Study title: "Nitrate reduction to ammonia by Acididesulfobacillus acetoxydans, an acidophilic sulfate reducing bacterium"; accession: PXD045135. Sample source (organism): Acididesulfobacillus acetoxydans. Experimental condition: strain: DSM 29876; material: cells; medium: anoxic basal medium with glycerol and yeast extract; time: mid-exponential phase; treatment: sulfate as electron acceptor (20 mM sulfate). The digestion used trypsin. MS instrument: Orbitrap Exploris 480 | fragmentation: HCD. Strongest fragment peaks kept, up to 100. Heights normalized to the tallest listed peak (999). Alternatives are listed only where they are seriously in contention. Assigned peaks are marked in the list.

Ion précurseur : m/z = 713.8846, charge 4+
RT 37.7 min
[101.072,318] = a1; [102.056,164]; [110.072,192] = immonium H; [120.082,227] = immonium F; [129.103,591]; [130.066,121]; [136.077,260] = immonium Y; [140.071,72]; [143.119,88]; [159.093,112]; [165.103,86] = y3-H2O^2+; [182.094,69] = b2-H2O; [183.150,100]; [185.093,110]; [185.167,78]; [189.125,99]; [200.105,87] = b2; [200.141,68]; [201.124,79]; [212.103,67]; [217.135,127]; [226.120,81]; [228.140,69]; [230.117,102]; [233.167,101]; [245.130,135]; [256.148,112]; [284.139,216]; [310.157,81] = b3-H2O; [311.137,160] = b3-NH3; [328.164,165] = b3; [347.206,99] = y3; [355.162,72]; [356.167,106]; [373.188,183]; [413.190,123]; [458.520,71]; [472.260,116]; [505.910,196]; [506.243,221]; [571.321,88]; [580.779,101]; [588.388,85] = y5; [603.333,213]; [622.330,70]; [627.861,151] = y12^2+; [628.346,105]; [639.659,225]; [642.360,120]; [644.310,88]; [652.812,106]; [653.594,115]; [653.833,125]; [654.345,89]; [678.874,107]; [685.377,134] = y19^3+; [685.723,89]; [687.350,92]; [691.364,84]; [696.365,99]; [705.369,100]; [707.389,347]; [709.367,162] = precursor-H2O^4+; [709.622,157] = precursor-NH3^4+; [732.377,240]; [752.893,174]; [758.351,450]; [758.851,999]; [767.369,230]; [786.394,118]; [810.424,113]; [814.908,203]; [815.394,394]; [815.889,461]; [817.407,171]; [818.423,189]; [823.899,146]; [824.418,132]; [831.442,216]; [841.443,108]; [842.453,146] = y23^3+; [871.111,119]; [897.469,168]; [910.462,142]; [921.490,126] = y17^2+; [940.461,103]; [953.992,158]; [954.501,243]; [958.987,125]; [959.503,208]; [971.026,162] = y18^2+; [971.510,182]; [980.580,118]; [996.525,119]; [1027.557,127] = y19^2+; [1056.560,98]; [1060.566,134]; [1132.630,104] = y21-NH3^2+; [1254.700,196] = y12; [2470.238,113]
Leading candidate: QAQPFQVIVDYAHTPDGLANVLKTAR [0.90]
Modified residues: none | Molecular formula: C128H202N36O38 | Monoisotopic mass: 2851.4981 Da | Precursor mass error: +3.9 ppm | Explained intensity: 21% | Backbone bonds with an ion: 8 of 25 | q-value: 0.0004 | Protein's organism: Acididesulfobacillus acetoxydans | Observed mass: 2851.509 Da